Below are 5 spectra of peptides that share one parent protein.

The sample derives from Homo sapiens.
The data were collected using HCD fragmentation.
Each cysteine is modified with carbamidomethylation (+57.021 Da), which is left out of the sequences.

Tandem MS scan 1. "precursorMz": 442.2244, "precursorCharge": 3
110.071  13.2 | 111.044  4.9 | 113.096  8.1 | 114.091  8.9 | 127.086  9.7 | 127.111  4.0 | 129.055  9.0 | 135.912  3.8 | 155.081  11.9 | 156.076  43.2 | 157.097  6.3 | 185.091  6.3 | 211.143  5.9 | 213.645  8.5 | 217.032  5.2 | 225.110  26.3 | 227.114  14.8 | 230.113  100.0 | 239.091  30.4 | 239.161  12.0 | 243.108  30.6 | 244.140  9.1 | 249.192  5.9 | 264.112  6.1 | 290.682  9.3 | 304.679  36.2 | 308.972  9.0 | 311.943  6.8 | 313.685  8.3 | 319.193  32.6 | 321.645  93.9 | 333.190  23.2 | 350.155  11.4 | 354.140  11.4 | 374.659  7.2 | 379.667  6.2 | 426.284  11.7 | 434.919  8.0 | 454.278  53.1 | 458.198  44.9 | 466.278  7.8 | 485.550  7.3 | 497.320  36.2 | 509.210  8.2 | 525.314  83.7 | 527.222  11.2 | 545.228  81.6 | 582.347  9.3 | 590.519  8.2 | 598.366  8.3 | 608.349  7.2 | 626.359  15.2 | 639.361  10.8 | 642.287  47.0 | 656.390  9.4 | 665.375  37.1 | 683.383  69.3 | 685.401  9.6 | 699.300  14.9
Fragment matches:
* 156.076 = y1 +H
* 243.108 = y2 +S
* 458.198 = y4 +SQ
* 545.228 = y5 +S
* 642.287 = y6 +P
* 321.645 = y6++
* 699.300 = y7 +G
* 350.155 = y7++
* 244.140 = b2 +SR
* 454.278 = b4 +PL
* 525.314 = b5 +A
* 626.359 = b6 +T
* 313.685 = b6++
* 683.383 = b7 +G
* 354.140 = y3-NH3
* 527.222 = y5-H2O
* 264.112 = y5-H2O++
* 227.114 = b2-NH3
* 608.349 = b6-H2O
* 304.679 = b6-H2O++
* 665.375 = b7-H2O
* 333.190 = b7-H2O++
* 426.284 = a4
* 497.320 = a5
* 598.366 = a6
* 127.086 = int GP-CO
* 155.081 = int GP
* 157.097 = int PS-CO
* 185.091 = int PS
* 211.143 = int PL
* 230.113 = int ATG
* 110.071 = imm. H
Peptide candidates:
1. SRPLATGPSSQSH (high, 99%)

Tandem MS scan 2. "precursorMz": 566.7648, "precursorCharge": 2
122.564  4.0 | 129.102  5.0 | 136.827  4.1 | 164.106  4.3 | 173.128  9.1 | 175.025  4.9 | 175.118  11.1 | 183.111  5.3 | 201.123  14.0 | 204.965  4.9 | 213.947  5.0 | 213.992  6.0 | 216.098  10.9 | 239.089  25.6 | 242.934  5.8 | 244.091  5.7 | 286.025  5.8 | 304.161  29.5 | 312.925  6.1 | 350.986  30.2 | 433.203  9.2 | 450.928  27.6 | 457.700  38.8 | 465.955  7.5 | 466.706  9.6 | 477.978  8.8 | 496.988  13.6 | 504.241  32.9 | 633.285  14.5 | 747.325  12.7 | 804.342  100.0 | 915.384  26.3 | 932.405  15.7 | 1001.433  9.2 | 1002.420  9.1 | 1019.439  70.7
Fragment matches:
* 175.118 = y1 +R
* 304.161 = y2 +E
* 433.203 = y3 +E
* 504.241 = y4 +A
* 633.285 = y5 +E
* 747.325 = y6 +N
* 804.342 = y7 +G
* 932.405 = y8 +Q
* 466.706 = y8++
* 1019.439 = y9 +S
* 201.123 = b2 +IS
* 915.384 = y8-NH3
* 457.700 = y8-H2O++
* 1001.433 = y9-H2O
* 183.111 = b2-H2O
* 173.128 = a2
* 216.098 = int SQ
* 244.091 = int NE
Peptide candidates:
1. ISQGNEAEER (high, 99%)

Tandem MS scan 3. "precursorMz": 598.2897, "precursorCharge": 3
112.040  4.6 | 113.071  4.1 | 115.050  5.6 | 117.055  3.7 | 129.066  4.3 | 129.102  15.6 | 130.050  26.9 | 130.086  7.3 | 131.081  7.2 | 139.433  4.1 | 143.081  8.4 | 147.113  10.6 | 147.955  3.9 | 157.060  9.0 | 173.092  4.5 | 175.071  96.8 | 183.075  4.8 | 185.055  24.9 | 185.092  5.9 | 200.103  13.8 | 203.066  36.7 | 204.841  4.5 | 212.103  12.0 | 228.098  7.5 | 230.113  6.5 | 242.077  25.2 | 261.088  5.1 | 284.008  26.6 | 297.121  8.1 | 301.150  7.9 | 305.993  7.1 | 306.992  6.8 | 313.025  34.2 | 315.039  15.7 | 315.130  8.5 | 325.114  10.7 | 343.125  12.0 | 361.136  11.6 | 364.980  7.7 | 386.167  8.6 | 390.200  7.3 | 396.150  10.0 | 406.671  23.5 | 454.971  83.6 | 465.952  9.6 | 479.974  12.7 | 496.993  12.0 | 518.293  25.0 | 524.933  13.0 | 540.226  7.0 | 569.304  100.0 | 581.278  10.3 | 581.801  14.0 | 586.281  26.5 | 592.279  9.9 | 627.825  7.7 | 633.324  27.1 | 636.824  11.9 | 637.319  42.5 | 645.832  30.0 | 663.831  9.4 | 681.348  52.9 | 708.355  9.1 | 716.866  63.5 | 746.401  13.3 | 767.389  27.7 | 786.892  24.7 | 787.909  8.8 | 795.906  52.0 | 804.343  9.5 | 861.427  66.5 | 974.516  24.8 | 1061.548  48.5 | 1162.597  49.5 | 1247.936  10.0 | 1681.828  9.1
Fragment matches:
* 147.113 = y1 +K
* 390.200 = y3 +NE
* 518.293 = y4 +K
* 633.324 = y5 +D
* 746.401 = y6 +I
* 861.427 = y7 +D
* 974.516 = y8 +L
* 1061.548 = y9 +S
* 1162.597 = y10 +T
* 581.801 = y10++
* 645.832 = y11++ +Q
* 681.348 = y12++ +A
* 716.866 = y13++ +A
* 767.389 = y14++ +T
* 795.906 = y15++ +G
* 203.066 = b2 +DS
* 361.136 = b4 +GT
* 129.102 = y1-H2O
* 130.086 = y1-NH3
* 636.824 = y11-H2O++
* 637.319 = y11-NH3++
* 708.355 = y13-NH3++
* 786.892 = y15-H2O++
* 185.055 = b2-H2O
* 242.077 = b3-H2O
* 343.125 = b4-H2O
* 175.071 = a2
* 592.279 = parent-H2O+++
* 143.081 = int AA
* 173.092 = int TA
* 200.103 = int AQ
* 212.103 = int QT-H2O
* 230.113 = int QT
* 301.150 = int AQT
Peptide candidates:
1. DSGTAAQTSLDIDKNEK (high, 99%)

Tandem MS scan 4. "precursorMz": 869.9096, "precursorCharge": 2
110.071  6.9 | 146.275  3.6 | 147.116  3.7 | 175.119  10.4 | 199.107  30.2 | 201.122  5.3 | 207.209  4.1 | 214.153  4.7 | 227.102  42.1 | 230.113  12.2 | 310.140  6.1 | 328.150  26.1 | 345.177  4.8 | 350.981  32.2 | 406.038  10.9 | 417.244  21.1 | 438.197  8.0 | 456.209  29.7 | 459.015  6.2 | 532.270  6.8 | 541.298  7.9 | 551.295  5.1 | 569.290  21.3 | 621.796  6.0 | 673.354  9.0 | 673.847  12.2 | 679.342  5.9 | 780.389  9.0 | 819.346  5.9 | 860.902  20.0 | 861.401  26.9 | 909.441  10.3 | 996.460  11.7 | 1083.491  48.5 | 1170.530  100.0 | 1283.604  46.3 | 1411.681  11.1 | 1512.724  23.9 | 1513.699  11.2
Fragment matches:
* 175.119 = y1 +R
* 417.244 = y3 +LE
* 532.270 = y4 +D
* 679.342 = y5 +F
* 780.389 = y6 +T
* 909.441 = y7 +E
* 996.460 = y8 +S
* 1083.491 = y9 +S
* 1170.530 = y10 +S
* 1283.604 = y11 +L
* 1411.681 = y12 +Q
* 1512.724 = y13 +T
* 227.102 = b2 +PE
* 328.150 = b3 +T
* 456.209 = b4 +Q
* 569.290 = b5 +L
* 310.140 = b3-H2O
* 438.197 = b4-H2O
* 199.107 = a2
* 541.298 = a5
* 860.902 = parent-H2O++
* 861.401 = parent-NH3++
* 201.122 = int LS
* 230.113 = int TQ
Peptide candidates:
1. PETQLSSSETFDLER (high, 99%)

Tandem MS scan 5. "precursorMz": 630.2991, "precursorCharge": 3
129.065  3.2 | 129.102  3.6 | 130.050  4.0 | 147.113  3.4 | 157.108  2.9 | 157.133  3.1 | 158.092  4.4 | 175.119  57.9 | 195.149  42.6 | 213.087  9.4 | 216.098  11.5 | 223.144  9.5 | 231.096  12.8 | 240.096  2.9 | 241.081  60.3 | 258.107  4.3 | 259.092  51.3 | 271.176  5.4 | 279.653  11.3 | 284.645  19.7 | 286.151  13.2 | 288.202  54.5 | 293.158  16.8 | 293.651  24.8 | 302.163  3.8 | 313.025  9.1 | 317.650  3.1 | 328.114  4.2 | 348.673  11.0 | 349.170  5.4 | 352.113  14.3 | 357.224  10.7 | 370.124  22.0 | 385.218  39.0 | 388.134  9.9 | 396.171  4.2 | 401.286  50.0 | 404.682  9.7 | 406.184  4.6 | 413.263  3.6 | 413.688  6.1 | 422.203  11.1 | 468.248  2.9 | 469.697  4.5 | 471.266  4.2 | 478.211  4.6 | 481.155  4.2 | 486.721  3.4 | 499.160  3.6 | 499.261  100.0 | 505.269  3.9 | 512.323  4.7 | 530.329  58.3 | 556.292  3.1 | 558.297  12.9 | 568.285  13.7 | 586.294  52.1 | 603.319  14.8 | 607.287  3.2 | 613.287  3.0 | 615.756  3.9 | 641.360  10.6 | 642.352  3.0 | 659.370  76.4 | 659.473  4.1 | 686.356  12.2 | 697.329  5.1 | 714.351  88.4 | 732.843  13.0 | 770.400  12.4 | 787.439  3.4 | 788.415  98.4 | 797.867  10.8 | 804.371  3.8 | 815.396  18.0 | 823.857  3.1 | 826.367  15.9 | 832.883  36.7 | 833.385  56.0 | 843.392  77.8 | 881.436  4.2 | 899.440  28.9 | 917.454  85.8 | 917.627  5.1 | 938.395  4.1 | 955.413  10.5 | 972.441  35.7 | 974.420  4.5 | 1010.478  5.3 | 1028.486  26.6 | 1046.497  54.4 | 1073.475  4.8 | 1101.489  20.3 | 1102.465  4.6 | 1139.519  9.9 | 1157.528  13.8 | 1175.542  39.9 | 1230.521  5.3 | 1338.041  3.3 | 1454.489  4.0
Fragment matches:
* 175.119 = y1 +R
* 288.202 = y2 +L
* 401.286 = y3 +L
* 530.329 = y4 +E
* 659.370 = y5 +E
* 788.415 = y6 +E
* 917.454 = y7 +E
* 1046.497 = y8 +E
* 1175.542 = y9 +E
* 286.151 = b2 +RE
* 385.218 = b3 +V
* 499.261 = b4 +N
* 586.294 = b5 +S
* 293.651 = b5++
* 714.351 = b6 +Q
* 843.392 = b7 +E
* 422.203 = b7++
* 972.441 = b8 +E
* 486.721 = b8++
* 1230.521 = b10 +EE
* 157.108 = y1-H2O
* 158.092 = y1-NH3
* 271.176 = y2-NH3
* 512.323 = y4-H2O
* 641.360 = y5-H2O
* 770.400 = y6-H2O
* 899.440 = y7-H2O
* 1028.486 = y8-H2O
* 1157.528 = y9-H2O
* 568.285 = b5-H2O
* 284.645 = b5-H2O++
* 697.329 = b6-NH3
* 348.673 = b6-H2O++
* 349.170 = b6-NH3++
* 826.367 = b7-NH3
* 413.688 = b7-NH3++
* 955.413 = b8-NH3
* 478.211 = b8-NH3++
* 357.224 = a3
* 471.266 = a4
* 558.297 = a5
* 686.356 = a6
* 815.396 = a7
* 216.098 = int SQ
* 231.096 = int EE-CO
* 240.096 = int QE-H2O
* 241.081 = int EE-H2O
* 258.107 = int QE
* 259.092 = int EE
* 370.124 = int EEE-H2O
* 388.134 = int EEE
Peptide candidates:
1. REVNSQEEEEEELLR (high, 99%)

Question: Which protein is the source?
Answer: BRCA1-A complex subunit RAP80 (UIMC1, Q96RL1).

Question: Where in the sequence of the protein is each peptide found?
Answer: REVNSQEEEEEELLR (97-111), SRPLATGPSSQSH (131-143), ISQGNEAEER (170-179), PETQLSSSETFDLER (446-460), DSGTAAQTSLDIDKNEK (546-562).

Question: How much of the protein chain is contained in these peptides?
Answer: The covered part amounts to 70 of 719 residues (10%).